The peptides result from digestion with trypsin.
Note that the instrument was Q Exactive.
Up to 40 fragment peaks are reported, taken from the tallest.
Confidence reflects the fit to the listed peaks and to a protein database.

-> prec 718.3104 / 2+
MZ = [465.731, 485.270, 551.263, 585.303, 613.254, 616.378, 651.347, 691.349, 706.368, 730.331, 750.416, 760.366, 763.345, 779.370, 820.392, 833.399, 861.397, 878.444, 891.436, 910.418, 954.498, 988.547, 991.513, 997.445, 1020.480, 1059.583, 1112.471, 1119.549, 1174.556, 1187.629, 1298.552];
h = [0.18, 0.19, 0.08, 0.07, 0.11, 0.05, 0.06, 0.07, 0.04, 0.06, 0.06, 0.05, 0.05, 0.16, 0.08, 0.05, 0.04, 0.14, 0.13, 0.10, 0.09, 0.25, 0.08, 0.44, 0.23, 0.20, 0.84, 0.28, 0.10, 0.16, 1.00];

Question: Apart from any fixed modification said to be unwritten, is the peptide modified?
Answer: None to report.

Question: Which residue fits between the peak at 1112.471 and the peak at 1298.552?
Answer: The spacing comes out at 186.081. That corresponds to tryptophan (W), residue mass 186.079.

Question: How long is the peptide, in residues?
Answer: Number of residues: 10.

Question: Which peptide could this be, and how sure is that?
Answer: HWDSFYDFYR (0.99)

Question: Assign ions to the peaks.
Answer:
y5: 763.345
y6: 910.418
y7: 997.445
y8: 1112.471
y9: 1298.552

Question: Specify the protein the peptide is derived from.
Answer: Uncharacterized protein (At2g23390, A0A178W2B7), residues 308 to 317 (not unique: other genes encoding it, 1).